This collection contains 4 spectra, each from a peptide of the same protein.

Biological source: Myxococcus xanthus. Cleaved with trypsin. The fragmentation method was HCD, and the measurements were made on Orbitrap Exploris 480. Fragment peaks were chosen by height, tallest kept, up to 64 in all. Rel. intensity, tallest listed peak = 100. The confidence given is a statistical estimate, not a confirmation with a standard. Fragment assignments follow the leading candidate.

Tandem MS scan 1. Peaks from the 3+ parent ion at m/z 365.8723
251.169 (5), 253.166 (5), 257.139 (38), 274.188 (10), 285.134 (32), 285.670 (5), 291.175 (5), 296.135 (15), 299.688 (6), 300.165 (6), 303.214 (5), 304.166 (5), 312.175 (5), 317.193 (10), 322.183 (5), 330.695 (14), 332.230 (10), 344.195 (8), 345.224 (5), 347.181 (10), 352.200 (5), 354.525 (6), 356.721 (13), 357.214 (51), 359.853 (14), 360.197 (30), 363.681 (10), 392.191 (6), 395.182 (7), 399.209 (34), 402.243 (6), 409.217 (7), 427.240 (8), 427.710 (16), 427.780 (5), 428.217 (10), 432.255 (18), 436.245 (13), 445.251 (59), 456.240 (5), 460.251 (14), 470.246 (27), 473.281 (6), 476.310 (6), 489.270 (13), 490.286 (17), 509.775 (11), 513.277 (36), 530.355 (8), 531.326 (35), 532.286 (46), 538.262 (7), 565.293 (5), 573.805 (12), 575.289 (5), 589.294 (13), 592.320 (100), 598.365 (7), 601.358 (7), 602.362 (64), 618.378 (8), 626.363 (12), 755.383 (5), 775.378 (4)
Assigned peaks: [(253.166, "b2-NH3"), (257.139, "b4++"), (312.175, "y2"), (360.197, "precursor-NH3+++"), (399.209, "y3"), (470.246, "y4"), (513.277, "b4"), (598.365, "a5"), (626.363, "b5")]
Likeliest peptide: IRENIASHR - very likely

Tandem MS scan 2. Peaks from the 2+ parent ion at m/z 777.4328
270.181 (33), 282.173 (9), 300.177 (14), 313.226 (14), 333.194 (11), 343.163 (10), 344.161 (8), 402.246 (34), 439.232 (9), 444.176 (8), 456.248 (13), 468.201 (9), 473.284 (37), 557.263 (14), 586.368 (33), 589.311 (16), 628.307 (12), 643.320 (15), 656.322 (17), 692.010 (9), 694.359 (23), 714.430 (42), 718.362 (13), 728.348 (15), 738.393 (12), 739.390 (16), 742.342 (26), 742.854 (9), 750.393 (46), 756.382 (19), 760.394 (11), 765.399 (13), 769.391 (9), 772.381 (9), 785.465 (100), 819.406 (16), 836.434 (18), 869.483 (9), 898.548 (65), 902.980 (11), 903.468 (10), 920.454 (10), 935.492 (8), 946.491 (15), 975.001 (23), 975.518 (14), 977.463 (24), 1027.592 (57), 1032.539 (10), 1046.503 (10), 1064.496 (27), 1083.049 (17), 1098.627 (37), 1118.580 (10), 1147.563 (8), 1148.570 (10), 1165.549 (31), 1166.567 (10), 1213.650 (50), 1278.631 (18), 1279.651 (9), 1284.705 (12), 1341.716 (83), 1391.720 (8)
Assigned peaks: [(270.181, "b3"), (343.163, "internal VGAD"), (402.246, "y4"), (456.248, "b5"), (473.284, "y5"), (586.368, "y6"), (656.322, "b7"), (714.430, "y7"), (785.465, "y8"), (898.548, "y9"), (1027.592, "y10"), (1098.627, "y11"), (1213.650, "y12"), (1284.705, "y13"), (1341.716, "y14")]
Likeliest peptide: LVGADAELAQLAGAVR - near certain

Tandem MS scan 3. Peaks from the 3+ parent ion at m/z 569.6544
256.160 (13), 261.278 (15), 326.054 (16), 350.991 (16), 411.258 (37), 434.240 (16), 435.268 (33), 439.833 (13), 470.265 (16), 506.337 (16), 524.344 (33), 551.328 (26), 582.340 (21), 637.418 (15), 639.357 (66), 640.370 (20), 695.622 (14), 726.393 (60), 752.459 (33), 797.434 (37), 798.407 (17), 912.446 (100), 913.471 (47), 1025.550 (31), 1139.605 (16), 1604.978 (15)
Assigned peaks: [(411.258, "internal PTLV"), (435.268, "y3"), (470.265, "b5"), (524.344, "internal PTLVL"), (551.328, "b6-H2O"), (582.340, "y4"), (639.357, "y5"), (726.393, "y6"), (797.434, "y7"), (912.446, "y8"), (1025.550, "y9")]
Likeliest peptide: SAPTLVLIDASGFIFR - near certain

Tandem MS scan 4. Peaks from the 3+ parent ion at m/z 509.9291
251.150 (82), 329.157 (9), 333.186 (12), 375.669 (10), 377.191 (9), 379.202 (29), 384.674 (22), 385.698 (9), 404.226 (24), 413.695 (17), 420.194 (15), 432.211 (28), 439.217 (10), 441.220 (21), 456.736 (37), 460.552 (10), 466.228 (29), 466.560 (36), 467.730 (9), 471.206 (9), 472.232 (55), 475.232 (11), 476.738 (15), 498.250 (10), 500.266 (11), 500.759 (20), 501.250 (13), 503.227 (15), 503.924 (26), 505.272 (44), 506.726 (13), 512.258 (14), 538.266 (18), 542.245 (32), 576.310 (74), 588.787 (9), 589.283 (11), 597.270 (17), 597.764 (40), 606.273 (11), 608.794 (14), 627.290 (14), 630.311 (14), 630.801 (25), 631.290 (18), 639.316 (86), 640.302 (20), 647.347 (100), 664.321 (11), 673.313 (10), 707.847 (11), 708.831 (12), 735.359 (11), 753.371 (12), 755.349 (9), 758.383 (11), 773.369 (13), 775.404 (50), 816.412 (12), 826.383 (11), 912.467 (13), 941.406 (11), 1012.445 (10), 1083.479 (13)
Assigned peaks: [(251.150, "b2"), (333.186, "y3"), (377.191, "b6++"), (379.202, "y8-H2O++"), (404.226, "y4"), (432.211, "b7-H2O++"), (441.220, "b7++"), (456.736, "y9++"), (467.730, "b8-H2O++"), (472.232, "y13+++"), (476.738, "b8++"), (503.227, "internal HTTY"), (503.924, "precursor-H2O+++"), (505.272, "y5"), (512.258, "b9++"), (538.266, "y10++"), (576.310, "y6"), (588.787, "y11++"), (589.283, "b11-H2O++"), (630.311, "y7-NH3"), (630.801, "y12-NH3++"), (639.316, "y12++"), (640.302, "b12-NH3++"), (647.347, "y7"), (707.847, "y13++"), (735.359, "b6-H2O"), (753.371, "b6"), (758.383, "y8-NH3"), (775.404, "y8"), (912.467, "y9")]
Likeliest peptide: IHTTYHQAATATGR - near certain
Apparently also in the isolation window: TTIQAADAQDHAER (3+, m/z 509.58): y5 627.290, y7 826.383, y8 941.406, y9 1012.445, y10 1083.479

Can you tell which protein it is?
DNA polymerase I (polA, A0AAE6FZW6).

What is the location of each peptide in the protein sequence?
SAPTLVLIDASGFIFR (9-24), IRENIASHR (230-238), LVGADAELAQLAGAVR (315-330), IHTTYHQAATATGR (635-648).

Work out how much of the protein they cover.
Out of 908 residues, 55; that is 6%.